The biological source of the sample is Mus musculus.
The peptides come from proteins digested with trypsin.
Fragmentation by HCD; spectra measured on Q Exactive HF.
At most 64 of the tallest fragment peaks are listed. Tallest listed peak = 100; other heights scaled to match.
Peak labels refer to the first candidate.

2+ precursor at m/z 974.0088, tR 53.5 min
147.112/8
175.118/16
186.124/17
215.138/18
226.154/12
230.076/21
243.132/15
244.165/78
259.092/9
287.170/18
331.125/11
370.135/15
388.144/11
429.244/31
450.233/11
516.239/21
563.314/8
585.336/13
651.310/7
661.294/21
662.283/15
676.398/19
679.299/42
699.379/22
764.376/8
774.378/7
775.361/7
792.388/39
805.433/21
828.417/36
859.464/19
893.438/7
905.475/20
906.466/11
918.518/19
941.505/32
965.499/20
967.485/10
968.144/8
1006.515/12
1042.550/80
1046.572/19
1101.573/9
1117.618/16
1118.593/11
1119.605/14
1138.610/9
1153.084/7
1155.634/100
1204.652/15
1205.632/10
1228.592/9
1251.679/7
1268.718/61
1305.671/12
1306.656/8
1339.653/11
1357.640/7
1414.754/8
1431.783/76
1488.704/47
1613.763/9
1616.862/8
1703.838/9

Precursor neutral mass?
Take the m/z, subtract 1.00728, multiply what remains by 2, and you get 1946.003 Da.

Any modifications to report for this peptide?
No modification to report.

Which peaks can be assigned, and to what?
[(1155.634, "y11"), (1042.550, "y10"), (244.165, "y2"), (1431.783, "y13"), (1268.718, "y12"), (679.299, "b6"), (792.388, "b7"), (828.417, "y8"), (941.505, "y9"), (429.244, "y4"), (699.379, "y7"), (516.239, "b5"), (661.294, "b6-H2O"), (230.076, "b2"), (965.499, "precursor-NH3(2+)"), (905.475, "b8"), (859.464, "y16(2+)"), (287.170, "int(TGK)"), (215.138, "int(LT)"), (186.124, "int(GK)"), (370.135, "b4-H2O"), (243.132, "int(IE)"), (662.283, "b6-NH3"), (1119.605, "b10"), (585.336, "y6"), (1006.515, "b9"), (226.154, "y2-H2O"), (388.144, "b4"), (331.125, "b3"), (450.233, "int(TGKY)"), (1703.838, "b16"), (1138.610, "y11-NH3"), (1414.754, "y13-NH3"), (147.112, "y1"), (651.310, "a6"), (774.378, "b7-H2O"), (775.361, "b7-NH3"), (1251.679, "y12-NH3")]

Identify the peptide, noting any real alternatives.
NDTGKYILTIENGVGQPK
Reliability: secure

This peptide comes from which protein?
Titin (Ttn, A2ASS6), residues 29126 to 29143.

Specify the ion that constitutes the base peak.
Ion y11 is the peak at m/z 1155.634: the last 11 residues (LTIENGVGQPK), charge 1+.

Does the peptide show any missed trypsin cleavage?
Missed cleavage count: 1; located after K5.

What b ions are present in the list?
b2, b3, b4, b5, b6, b7, b8, b9, b10 and b16.